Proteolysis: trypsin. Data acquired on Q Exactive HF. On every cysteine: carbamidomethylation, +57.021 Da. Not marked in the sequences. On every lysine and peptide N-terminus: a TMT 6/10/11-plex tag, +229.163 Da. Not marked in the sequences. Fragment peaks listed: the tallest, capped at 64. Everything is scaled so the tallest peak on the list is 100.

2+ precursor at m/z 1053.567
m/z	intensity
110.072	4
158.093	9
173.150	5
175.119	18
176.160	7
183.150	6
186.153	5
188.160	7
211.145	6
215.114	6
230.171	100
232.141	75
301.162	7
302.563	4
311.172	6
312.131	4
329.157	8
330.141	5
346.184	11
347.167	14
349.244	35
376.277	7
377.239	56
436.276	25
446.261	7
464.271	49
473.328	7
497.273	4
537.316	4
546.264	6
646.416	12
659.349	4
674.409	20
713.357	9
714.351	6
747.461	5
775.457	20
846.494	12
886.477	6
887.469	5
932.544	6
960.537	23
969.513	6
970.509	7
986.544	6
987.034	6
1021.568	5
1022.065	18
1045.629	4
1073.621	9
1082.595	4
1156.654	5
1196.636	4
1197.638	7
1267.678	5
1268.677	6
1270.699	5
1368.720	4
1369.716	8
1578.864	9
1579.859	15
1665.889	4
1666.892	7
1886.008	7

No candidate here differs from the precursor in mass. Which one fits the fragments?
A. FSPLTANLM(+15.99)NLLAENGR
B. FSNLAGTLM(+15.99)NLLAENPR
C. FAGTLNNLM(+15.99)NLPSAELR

A (FSPLTANLM(+15.99)NLLAENGR). Series b and y, matched ions: 13 for A, 3 for B and 2 for C.

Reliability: 99%
Marked peaks: 230.171 intact tag, 232.141 y2+, 377.239 b1+, 464.271 b2+, 349.244 a1+, 436.276 a2+, 960.537 b7+, 674.409 b4+, 775.457 b5+, 175.119 y1+, 1579.859 y15-CH4SO+ isotope, 846.494 b6+, 646.416 a4+, 346.184 y3+, 1073.621 b8+, 1578.864 y15-CH4SO+, 158.093 y1-NH3+, 329.157 y3-NH3+, 1666.892 y16-CH4SO+ isotope, 970.509 y9-CH4SO+ isotope, 446.261 b2-H2O+, 969.513 y9-CH4SO+, 546.264 y5+, 932.544 a7+, 183.150 internal PL-CO, 886.477 y8+, 1268.677 y12-CH4SO+ isotope, 215.114 y2-NH3+, 211.145 internal PL, 747.461 a5+, 1270.699 b10-CH4SO+, 1267.678 y12-CH4SO+, 1156.654 b9-CH4SO+, 1021.568 p-CH4SO++, 1045.629 a8+, 497.273 internal PLTAN, 659.349 y6+, 1368.720 y13-CH4SO+, 1082.595 y10-CH4SO+, 1665.889 y16-CH4SO+, 1196.636 y11-CH4SO+